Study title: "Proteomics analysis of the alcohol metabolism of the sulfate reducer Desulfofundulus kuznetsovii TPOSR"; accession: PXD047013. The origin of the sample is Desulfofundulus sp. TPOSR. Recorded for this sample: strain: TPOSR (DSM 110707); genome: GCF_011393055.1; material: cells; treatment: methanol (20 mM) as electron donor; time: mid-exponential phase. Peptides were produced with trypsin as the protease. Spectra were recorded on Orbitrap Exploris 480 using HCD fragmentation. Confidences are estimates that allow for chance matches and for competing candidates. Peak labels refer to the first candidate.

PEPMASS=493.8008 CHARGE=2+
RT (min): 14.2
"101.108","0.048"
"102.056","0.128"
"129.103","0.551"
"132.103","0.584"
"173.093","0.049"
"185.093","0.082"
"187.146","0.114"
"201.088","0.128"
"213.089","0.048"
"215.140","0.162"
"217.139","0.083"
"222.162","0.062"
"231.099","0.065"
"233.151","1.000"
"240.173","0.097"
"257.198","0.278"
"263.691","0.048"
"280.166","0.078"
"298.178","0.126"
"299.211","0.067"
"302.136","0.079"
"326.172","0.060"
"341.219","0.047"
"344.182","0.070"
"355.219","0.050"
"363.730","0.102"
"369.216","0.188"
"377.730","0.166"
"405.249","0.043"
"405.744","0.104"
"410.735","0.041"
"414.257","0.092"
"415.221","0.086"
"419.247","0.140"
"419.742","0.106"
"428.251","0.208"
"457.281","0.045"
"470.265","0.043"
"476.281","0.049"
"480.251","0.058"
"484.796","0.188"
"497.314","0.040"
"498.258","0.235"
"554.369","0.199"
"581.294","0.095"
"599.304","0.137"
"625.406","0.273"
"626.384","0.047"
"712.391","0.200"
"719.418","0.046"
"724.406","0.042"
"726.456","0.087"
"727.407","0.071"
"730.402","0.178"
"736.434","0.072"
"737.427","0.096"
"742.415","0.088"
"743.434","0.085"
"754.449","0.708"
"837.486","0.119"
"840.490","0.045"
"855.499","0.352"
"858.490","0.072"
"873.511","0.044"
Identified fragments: [(101.11, "a1"), (102.06, "E immonium"), (132.10, "y1"), (173.09, "int AE-CO"), (185.09, "int PS"), (201.09, "int AE"), (213.09, "int ET-H2O"), (215.14, "y2-H2O"), (231.10, "int ET"), (233.15, "y2"), (240.17, "b2-NH3"), (257.20, "b2"), (280.17, "int PSI-H2O"), (298.18, "int PSI"), (302.14, "int AET"), (344.18, "y3-H2O"), (369.22, "b7-NH3^2"), (377.73, "b7^2"), (415.22, "y4-H2O"), (419.25, "b8-H2O^2"), (419.74, "b8-NH3^2"), (428.25, "b8^2"), (484.80, "parent-H2O^2"), (498.26, "int PSIAE"), (554.37, "b5"), (599.30, "int PSIAET"), (625.41, "b6"), (712.39, "y7-H2O"), (726.46, "a7"), (730.40, "y7"), (736.43, "b7-H2O"), (737.43, "b7-NH3"), (754.45, "b7"), (837.49, "b8-H2O"), (840.49, "y8-H2O"), (855.50, "b8"), (858.49, "y8")]
Suggested sequence: KKPSIAETL, secure, 99%
PTMs: none | Chemical formula: C44H79N11O14 | Theoretical neutral mass: 985.5808 Da | Matched intensity: 76% | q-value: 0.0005 | Precursor neutral mass: 985.587 Da